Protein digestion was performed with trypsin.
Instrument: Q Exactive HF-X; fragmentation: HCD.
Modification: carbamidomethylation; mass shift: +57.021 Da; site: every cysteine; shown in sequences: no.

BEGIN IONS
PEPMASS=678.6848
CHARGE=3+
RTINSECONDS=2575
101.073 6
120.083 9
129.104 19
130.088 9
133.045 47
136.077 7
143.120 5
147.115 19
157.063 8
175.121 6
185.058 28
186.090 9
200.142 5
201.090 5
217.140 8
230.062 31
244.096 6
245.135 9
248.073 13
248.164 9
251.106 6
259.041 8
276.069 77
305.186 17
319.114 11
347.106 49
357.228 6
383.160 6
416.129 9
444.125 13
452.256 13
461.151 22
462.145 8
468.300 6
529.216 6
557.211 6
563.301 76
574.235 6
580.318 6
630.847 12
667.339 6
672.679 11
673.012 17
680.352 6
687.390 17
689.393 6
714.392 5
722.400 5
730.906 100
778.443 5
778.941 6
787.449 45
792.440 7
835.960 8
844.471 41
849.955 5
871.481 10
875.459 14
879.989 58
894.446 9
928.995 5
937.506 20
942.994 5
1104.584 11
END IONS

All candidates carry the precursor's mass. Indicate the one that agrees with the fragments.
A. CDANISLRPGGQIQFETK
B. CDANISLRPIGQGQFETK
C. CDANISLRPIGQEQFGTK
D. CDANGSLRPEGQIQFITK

C
In terms of matched b and y ions, the counts are 14 for A, 15 for B, 18 for C and 9 for D.

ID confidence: 99%
Peak annotations: [(101.07, "imm(Q)"), (120.08, "imm(F)"), (129.10, "y1-18"), (130.09, "y1-17"), (133.05, "a1"), (147.12, "y1"), (186.09, "internal AN"), (248.07, "a2"), (248.16, "y2"), (276.07, "b2"), (305.19, "y3"), (319.11, "a3"), (347.11, "b3"), (357.23, "internal SLR"), (444.13, "b4-17"), (452.26, "y4"), (461.15, "b4"), (557.21, "b5-17"), (574.24, "b5"), (580.32, "y5"), (630.85, "y11^2+"), (672.68, "precursor-18^3+"), (673.01, "precursor-17^3+"), (687.39, "y12^2+"), (722.40, "y13-17^2+"), (730.91, "y13^2+"), (778.44, "y14-18^2+"), (778.94, "y14-17^2+"), (787.45, "y14^2+"), (835.96, "y15-17^2+"), (844.47, "y15^2+"), (871.48, "y16-17^2+"), (879.99, "y16^2+"), (894.45, "y8"), (929.00, "y17-17^2+"), (937.51, "y17^2+"), (1104.58, "y10")]